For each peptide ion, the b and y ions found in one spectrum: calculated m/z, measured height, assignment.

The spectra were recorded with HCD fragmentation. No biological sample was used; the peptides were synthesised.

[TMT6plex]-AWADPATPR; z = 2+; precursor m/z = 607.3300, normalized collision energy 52
(175.119 54) y1
(272.172 51) y2
(301.207 100) b1
(373.219 3) y3
(444.257 3) y4
(487.287 37) b2
(541.309 66) y5
(558.324 19) b3
(673.351 61) b4
(770.403 1) b5

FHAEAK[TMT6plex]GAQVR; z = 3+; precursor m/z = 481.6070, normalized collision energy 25
(175.119 3) y1
(285.135 31) b2
(356.172 5) b3
(444.285 4) y6^2
(457.258 3) b6^2
(479.803 8) y7^2
(485.214 1) b4
(530.305 2) y5
(544.325 17) y8^2
(579.843 100) y9^2
(585.317 1) b9^2
(648.373 2) y10^2

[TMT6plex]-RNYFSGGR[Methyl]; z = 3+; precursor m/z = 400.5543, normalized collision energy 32
(189.135 25) y1
(193.639 12) b1^2
(195.608 3) y4^2
(246.156 4) y2
(250.661 18) b2^2
(303.178 32) y3
(332.192 7) b3^2
(386.271 3) b1
(390.210 100) y4
(405.727 6) b4^2
(449.243 4) b5^2
(477.753 8) b6^2
(506.264 14) b7^2
(537.278 33) y5
(700.341 12) y6
(814.384 8) y7

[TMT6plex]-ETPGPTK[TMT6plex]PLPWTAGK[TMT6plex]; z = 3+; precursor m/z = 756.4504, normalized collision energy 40
(359.213 75) b1
(376.276 21) y1
(433.297 40) y2
(444.761 3) y6^2
(460.260 57) b2
(504.334 42) y3
(557.313 1) b3
(585.350 64) b7^2
(605.382 56) y4
(614.335 16) b4
(633.877 11) b8^2
(690.419 30) b9^2
(728.458 5) y9^2
(738.945 1) b10^2
(791.461 19) y5
(812.435 10) b6
(827.508 7) y11^2
(831.985 3) b11^2
(856.019 4) y12^2
(882.508 3) b12^2
(888.514 100) y6
(904.545 15) y13^2
(918.027 1) b13^2
(946.538 1) b14^2
(955.069 4) y14^2
(1001.598 8) y7
(1098.651 34) y8
(1169.693 6) b7
(1266.746 1) b8
(1379.830 3) b9
(1556.956 1) y10
(1654.009 2) y11

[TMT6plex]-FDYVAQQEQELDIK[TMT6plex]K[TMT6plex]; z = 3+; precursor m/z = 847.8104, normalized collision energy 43
(367.270 3) y2^2
(376.276 29) y1
(377.239 15) b1
(423.812 22) y3^2
(481.326 3) y4^2
(492.266 100) b2
(537.868 4) y5^2
(602.389 1) y6^2
(655.329 56) b3
(666.419 1) y7^2
(733.534 9) y2
(754.397 37) b4
(825.434 22) b5
(846.618 9) y3
(953.493 9) b6
(961.645 5) y4
(1074.729 3) y5
(1081.552 3) b7
(1203.771 2) y6
(1210.594 2) b8

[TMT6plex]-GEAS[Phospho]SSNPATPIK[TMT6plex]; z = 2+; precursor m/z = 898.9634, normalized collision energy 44
(287.192 21) b1
(376.276 100) y1
(416.234 52) b2
(487.271 19) b3
(489.360 11) y2
(586.413 65) y3
(687.460 8) y4
(855.550 7) y6

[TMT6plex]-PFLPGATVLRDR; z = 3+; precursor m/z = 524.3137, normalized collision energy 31
(175.119 69) y1
(223.627 1) y3^2
(280.169 3) y4^2
(290.146 6) y2
(329.703 5) y5^2
(380.227 6) y6^2
(415.746 4) y7^2
(446.247 1) y3
(474.291 26) b2
(492.783 24) y9^2
(549.325 7) y10^2
(559.331 4) y4
(587.375 53) b3
(622.859 6) y11^2
(641.398 15) b10^2
(658.399 4) y5
(698.911 100) b11^2
(741.450 18) b5
(759.447 3) y6
(812.487 16) b6
(830.484 2) y7
(887.506 3) y8
(913.534 9) b7
(984.559 11) y9
(1012.603 2) b8

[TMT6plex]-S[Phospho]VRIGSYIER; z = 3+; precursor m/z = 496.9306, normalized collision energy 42
(175.119 100) y1
(290.658 2) y4^2
(304.162 14) y2
(326.673 19) b3^2
(383.215 2) b4^2
(397.169 11) b1
(411.725 2) b5^2
(417.246 20) y3
(455.241 4) b6^2
(497.277 15) y8^2
(536.773 2) b7^2
(546.812 12) y9^2
(580.309 15) y4
(593.315 2) b8^2
(667.341 12) y5
(724.362 39) y6
(837.446 21) y7

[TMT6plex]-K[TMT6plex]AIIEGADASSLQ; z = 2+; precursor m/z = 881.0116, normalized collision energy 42
(147.076 34) y1
(260.160 8) y2
(535.852 28) b6^2
(571.371 14) b7^2
(587.428 23) b1
(628.884 100) b8^2
(658.465 22) b2
(664.403 14) b9^2
(707.919 3) b10^2
(771.549 19) b3
(884.633 9) b4
(1013.676 6) b5
(1070.697 3) b6
(1141.734 2) b7
(1256.761 8) b8
(1327.799 1) b9

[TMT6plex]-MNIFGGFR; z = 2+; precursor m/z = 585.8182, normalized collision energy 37
(175.119 100) y1
(322.187 5) y2
(361.211 43) b1
(379.209 6) y3
(436.230 20) y4
(475.254 82) b2
(583.299 35) y5
(588.338 98) b3
(696.383 21) y6
(735.406 44) b4
(792.428 38) b5
(810.426 59) y7
(849.449 82) b6
(996.517 25) b7

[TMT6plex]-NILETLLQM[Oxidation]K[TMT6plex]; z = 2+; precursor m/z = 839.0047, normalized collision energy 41
(344.213 100) b1
(376.276 32) y1
(457.297 68) b2
(523.311 3) y2
(570.381 44) b3
(651.370 3) y3
(699.424 57) b4
(800.472 54) b5
(913.556 36) b6
(978.586 1) y6
(1026.640 25) b7
(1154.698 9) b8
(1220.712 1) y8

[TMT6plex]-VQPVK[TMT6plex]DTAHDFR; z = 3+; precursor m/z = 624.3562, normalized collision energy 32
(175.119 11) y1
(322.187 97) y2
(329.239 11) b1
(437.214 1) y3
(457.297 13) b2
(505.842 2) b5^2
(563.355 20) b6^2
(574.273 1) y4
(609.825 2) y8^2
(613.879 4) b7^2
(649.398 8) b8^2
(707.886 11) y10^2
(717.927 6) b9^2
(746.358 12) y6
(771.915 6) y11^2
(775.441 100) b10^2
(848.975 6) b11^2
(861.385 1) y7